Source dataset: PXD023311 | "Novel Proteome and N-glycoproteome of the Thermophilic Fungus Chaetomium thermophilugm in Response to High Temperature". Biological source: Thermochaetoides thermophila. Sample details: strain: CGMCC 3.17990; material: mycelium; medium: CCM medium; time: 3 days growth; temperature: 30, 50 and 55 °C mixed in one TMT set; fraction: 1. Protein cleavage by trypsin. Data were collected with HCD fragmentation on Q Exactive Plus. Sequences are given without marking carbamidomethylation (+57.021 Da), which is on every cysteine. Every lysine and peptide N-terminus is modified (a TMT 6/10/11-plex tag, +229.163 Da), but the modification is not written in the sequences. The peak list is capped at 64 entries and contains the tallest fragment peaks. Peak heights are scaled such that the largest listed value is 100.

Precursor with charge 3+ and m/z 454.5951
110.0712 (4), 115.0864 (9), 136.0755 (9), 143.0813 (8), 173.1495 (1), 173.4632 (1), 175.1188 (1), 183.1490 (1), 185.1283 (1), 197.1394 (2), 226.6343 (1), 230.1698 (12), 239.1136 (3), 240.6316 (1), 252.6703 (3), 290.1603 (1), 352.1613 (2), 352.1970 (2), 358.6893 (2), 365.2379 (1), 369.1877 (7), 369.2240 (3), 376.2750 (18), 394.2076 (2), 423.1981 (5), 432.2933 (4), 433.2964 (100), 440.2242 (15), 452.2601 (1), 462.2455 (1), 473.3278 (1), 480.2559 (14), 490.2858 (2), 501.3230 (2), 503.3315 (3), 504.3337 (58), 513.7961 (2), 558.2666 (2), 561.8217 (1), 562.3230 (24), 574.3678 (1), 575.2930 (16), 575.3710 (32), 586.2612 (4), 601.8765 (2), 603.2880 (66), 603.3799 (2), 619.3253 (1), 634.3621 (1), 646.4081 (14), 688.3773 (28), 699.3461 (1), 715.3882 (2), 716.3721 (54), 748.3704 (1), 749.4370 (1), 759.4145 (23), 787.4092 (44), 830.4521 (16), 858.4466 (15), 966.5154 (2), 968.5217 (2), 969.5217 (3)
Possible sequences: no confident match